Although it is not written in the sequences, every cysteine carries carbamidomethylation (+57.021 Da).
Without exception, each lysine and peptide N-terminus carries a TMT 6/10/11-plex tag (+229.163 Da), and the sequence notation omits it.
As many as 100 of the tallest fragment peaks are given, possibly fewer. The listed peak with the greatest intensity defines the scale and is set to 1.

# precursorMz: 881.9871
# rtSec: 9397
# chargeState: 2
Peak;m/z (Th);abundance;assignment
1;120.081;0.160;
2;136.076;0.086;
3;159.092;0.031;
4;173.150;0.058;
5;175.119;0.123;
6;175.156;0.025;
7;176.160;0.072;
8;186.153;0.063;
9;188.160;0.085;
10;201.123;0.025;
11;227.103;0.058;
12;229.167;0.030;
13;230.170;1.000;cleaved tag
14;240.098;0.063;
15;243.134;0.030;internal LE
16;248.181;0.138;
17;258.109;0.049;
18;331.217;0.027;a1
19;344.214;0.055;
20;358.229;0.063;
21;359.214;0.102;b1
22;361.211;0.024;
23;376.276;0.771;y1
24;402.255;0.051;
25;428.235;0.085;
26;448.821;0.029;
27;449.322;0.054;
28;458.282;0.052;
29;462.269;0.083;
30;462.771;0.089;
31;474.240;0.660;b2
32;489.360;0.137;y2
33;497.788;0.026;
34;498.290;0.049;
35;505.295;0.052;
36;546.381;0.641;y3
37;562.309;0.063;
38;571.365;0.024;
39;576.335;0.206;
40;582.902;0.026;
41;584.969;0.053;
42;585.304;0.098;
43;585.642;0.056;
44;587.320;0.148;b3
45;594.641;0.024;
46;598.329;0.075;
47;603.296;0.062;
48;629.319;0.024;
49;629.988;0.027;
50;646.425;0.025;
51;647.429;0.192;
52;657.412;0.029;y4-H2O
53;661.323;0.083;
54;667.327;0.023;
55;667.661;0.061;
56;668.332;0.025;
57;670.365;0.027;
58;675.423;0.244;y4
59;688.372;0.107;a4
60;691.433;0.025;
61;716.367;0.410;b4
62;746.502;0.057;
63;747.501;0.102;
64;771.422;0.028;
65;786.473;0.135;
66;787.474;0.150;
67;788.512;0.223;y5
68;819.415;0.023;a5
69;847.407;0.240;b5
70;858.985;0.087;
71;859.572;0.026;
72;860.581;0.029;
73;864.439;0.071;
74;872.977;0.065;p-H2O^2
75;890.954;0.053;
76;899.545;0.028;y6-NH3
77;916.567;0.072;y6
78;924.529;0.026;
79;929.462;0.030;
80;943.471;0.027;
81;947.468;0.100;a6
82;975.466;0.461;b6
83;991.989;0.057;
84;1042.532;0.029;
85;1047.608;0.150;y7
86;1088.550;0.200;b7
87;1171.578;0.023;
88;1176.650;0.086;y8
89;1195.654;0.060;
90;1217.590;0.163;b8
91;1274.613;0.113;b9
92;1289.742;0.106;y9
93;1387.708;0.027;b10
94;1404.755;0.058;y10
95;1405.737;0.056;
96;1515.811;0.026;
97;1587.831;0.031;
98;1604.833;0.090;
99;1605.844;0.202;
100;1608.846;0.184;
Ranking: {"T(+27.99)DLEMQIEGLK": 0.90}
Modifications: formylation on T1
Chemical formula: C71[13C]8H133N15[15N]2O25S
Precursor error: +0.5 ppm
Neutral mass: 1761.960 Da
Stretches of unproven order: none

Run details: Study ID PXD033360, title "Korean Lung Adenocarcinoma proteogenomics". This sample is of Homo sapiens origin. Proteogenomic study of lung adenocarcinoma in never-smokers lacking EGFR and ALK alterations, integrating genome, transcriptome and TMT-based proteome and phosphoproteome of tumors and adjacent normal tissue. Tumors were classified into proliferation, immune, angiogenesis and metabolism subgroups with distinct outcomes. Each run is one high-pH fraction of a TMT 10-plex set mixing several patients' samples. Conditions of this sample: material: lung tissue; clinical group: never-smoker lung adenocarcinoma without EGFR or ALK alteration; extract: tryptic peptides, high-pH reversed-phase fraction, global proteome; fraction: 10. Digest: trypsin. Acquisition details: instrument Q Exactive, fragmentation HCD.